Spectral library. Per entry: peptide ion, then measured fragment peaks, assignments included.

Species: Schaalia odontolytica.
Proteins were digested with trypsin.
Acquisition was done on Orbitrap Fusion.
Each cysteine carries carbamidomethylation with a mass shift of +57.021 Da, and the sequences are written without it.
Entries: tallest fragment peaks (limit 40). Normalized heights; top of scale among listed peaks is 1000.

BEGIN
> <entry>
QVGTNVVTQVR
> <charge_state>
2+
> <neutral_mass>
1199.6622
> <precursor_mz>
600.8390
m/z | Relative | Ion
1182.657 | 1000 | 
1165.623 | 82 | 
1164.647 | 101 | 
1072.611 | 52 | y10
1036.441 | 114 | 
987.437 | 169 | 
975.406 | 73 | 
973.542 | 964 | y9
939.505 | 69 | 
916.521 | 92 | y8
907.398 | 553 | 
906.395 | 150 | 
830.439 | 69 | 
815.474 | 268 | y7
778.356 | 239 | 
777.357 | 106 | 
701.430 | 223 | y6
646.315 | 202 | 
582.288 | 105 | b6-NH3
575.276 | 142 | 
512.305 | 55 | 
503.293 | 244 | y4
484.314 | 47 | 
483.217 | 59 | b5-NH3
422.156 | 82 | 
402.243 | 45 | y3
399.224 | 107 | 
371.230 | 80 | 
293.112 | 122 | 
270.180 | 52 | 
265.118 | 187 | 
243.133 | 57 | 
228.133 | 49 | b2
200.139 | 171 | a2
187.144 | 80 | 
183.112 | 70 | 
182.128 | 53 | 
182.081 | 59 | 
175.119 | 97 | y1
136.076 | 223 | 
END
Est. probability: 99%

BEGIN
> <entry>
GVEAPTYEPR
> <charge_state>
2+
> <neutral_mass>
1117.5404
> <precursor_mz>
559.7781
m/z | Relative | Ion
1100.539 | 13 | 
962.456 | 198 | y8
944.445 | 21 | 
933.396 | 139 | 
932.406 | 15 | 
859.415 | 33 | 
833.414 | 208 | y7
819.365 | 22 | 
818.363 | 20 | 
762.377 | 1000 | y6
745.359 | 13 | 
744.367 | 33 | y6-H2O
703.336 | 68 | 
665.324 | 84 | y5
631.305 | 17 | 
575.278 | 29 | 
564.276 | 56 | y4
447.224 | 18 | 
401.211 | 14 | y3
401.166 | 16 | 
366.183 | 12 | 
358.208 | 15 | 
357.177 | 18 | b4
350.170 | 25 | 
315.165 | 24 | 
298.176 | 18 | 
286.139 | 88 | b3
274.187 | 48 | 
272.171 | 77 | y2
263.139 | 75 | 
233.131 | 21 | 
229.118 | 12 | internal VE
211.144 | 14 | 
202.082 | 14 | 
185.128 | 21 | 
175.119 | 15 | y1
157.133 | 53 | 
157.097 | 98 | b2
129.102 | 85 | a2
120.080 | 13 | 
END
Est. probability: 99%

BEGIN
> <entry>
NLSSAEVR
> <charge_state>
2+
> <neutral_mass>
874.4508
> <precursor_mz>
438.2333
m/z | Relative | Ion
771.402 | 16 | 
771.399 | 164 | 
761.416 | 16 | y7
676.325 | 18 | 
674.346 | 15 | 
648.330 | 1000 | y6
647.317 | 180 | 
630.319 | 51 | y6-H2O
599.317 | 16 | 
583.319 | 161 | 
577.257 | 14 | 
561.299 | 200 | y5
550.266 | 43 | 
486.269 | 18 | 
486.266 | 18 | 
474.271 | 25 | 
474.269 | 33 | y4
421.218 | 14 | 
421.214 | 17 | 
403.231 | 25 | y3
323.190 | 27 | 
288.203 | 16 | 
288.119 | 14 | internal SAE
274.187 | 120 | y2
257.196 | 17 | 
257.160 | 20 | y2-NH3
229.117 | 16 | internal EV
228.134 | 58 | b2
211.108 | 25 | b2-NH3
201.123 | 39 | internal LS
200.139 | 312 | a2
186.123 | 15 | 
183.113 | 88 | internal LS-H2O
175.119 | 85 | y1
173.128 | 42 | internal LS-CO
159.076 | 19 | internal SA
155.118 | 45 | 
143.118 | 15 | 
141.102 | 19 | 
136.075 | 28 | 
END
Est. probability: 99%

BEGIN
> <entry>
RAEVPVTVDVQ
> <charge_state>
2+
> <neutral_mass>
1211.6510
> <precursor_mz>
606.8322
m/z | Relative | Ion
1114.480 | 15 | 
1066.588 | 262 | b10
1042.514 | 57 | 
1038.595 | 14 | a10
968.509 | 14 | 
967.520 | 1000 | b9
950.497 | 26 | b9-NH3
929.423 | 25 | 
895.539 | 20 | 
856.454 | 92 | 
852.492 | 124 | b8
834.482 | 42 | b8-H2O
824.500 | 112 | a8
808.470 | 19 | 
797.402 | 16 | 
757.412 | 15 | y7
753.424 | 228 | b7
735.414 | 151 | b7-H2O
725.433 | 21 | a7
709.406 | 16 | 
652.378 | 266 | b6
624.384 | 52 | a6
567.303 | 14 | 
512.272 | 50 | internal PVTVD
475.257 | 15 | b9-H2O^2
458.308 | 93 | 
456.256 | 125 | b4
428.264 | 19 | a4
357.187 | 26 | b3
316.149 | 55 | internal TVD
277.157 | 23 | b5^2
246.144 | 60 | y2
229.118 | 14 | y2-NH3
215.102 | 23 | internal VD
201.123 | 21 | internal VT
187.107 | 16 | internal VD-CO
175.119 | 14 | 
173.128 | 21 | internal VT-CO
147.076 | 189 | y1
130.050 | 78 | y1-NH3
END
Est. probability: 99%